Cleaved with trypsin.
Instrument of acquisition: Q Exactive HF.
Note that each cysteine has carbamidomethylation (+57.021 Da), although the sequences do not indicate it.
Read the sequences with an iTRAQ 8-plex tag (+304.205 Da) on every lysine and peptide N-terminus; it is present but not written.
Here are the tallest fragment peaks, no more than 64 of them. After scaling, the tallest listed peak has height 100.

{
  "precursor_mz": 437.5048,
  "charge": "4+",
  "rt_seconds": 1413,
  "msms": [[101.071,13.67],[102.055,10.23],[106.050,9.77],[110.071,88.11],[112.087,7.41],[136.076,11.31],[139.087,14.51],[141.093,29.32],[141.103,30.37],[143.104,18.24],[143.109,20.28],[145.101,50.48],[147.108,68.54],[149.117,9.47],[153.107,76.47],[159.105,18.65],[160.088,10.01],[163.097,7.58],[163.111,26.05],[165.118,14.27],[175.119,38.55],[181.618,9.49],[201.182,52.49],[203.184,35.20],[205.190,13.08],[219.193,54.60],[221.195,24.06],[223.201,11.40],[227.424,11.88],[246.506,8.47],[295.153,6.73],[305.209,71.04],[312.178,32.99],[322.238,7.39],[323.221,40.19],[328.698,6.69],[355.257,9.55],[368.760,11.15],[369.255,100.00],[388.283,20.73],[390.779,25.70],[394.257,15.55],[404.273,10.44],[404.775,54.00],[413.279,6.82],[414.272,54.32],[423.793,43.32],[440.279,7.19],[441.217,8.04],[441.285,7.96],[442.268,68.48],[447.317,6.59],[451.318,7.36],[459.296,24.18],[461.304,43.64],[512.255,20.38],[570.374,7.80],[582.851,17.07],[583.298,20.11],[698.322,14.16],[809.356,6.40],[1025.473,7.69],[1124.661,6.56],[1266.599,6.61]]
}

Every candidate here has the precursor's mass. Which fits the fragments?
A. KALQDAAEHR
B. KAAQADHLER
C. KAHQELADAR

A, peptide KALQDAAEHR. Series b and y, matched ions: 8 for A, 3 for B and 3 for C.

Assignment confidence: almost certain
Peak annotations: [(101.07, "Q immonium"), (102.06, "E immonium"), (110.07, "H immonium"), (112.09, "R-NH3 immonium"), (175.12, "y1"), (295.15, "y2-NH3"), (312.18, "y2"), (369.26, "b1^2"), (404.78, "b2^2"), (441.22, "y3"), (512.26, "y4"), (583.30, "y5"), (698.32, "y6"), (809.36, "y7-NH3")]